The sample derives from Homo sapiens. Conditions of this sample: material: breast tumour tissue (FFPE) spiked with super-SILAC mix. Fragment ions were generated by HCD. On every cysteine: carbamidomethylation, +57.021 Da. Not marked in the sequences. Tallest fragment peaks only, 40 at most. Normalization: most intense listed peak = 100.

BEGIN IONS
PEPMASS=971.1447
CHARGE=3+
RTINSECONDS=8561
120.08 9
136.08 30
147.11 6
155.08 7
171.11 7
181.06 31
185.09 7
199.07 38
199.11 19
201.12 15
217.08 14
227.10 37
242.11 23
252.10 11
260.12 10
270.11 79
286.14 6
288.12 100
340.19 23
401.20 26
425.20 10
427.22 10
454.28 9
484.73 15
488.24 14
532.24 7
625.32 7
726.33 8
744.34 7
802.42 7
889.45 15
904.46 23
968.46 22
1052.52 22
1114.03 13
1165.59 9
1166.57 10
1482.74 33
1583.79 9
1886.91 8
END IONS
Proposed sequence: (+42.01)-SSAISPTPEISSETPGYIYSSNFHAVK, 0.99
Elemental formula: C130H195N31O45
Error: +6.8 ppm
Share of listed intensity explained: 77%
Interpreted peaks: 120.08 is immonium F | 136.08 is immonium Y | 147.11 is y1+ | 155.08 is PG internal | 171.11 is AV internal | 185.09 is SP internal | 199.07 is b2-H2O+ | 199.11 is PT internal | 201.12 is IS internal | 217.08 is b2+ | 227.10 is PE internal | 260.12 is a3+ | 270.11 is b3-H2O+ | 286.14 is SPT internal | 288.12 is b3+ | 340.19 is PEI internal | 401.20 is b4+ | 425.20 is PTPE internal | 427.22 is PEIS internal | 454.28 is y4+ | 488.24 is b5+ | 625.32 is PTPEIS internal | 802.42 is y7+ | 889.45 is y8+ | 1052.52 is y9+ | 1165.59 is y10+ | 1482.74 is y13+ | 1583.79 is y14+ | 1886.91 is y17+